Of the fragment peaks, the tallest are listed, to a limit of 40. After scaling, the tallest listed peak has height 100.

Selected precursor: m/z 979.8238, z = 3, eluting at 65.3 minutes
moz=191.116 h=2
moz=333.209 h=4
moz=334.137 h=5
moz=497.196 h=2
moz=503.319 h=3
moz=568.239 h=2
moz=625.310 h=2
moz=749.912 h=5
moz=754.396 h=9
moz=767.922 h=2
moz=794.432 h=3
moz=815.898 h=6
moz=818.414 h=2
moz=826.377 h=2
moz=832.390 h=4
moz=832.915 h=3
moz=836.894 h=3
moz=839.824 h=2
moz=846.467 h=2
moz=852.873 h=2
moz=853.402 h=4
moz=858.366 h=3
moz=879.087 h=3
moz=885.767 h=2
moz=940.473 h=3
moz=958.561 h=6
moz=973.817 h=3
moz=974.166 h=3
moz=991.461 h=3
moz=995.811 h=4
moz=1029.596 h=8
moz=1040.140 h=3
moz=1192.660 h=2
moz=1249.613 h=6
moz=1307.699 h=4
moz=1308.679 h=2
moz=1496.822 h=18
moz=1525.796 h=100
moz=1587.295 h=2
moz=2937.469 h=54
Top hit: VFNTTIDHGVQVIYTPDSYPLEVSSR, probability 60%; alternatively none of these, probability 40%
Observed mass: 2936.450 Da
Annotation: y11++ 625.310; parent-H2O+++ 973.817; parent-NH3+++ 974.166; y11 1249.613; parent 2937.469

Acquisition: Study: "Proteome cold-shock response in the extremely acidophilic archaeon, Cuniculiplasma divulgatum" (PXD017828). The sample comes from Cuniculiplasma divulgatum. Cleaved with trypsin.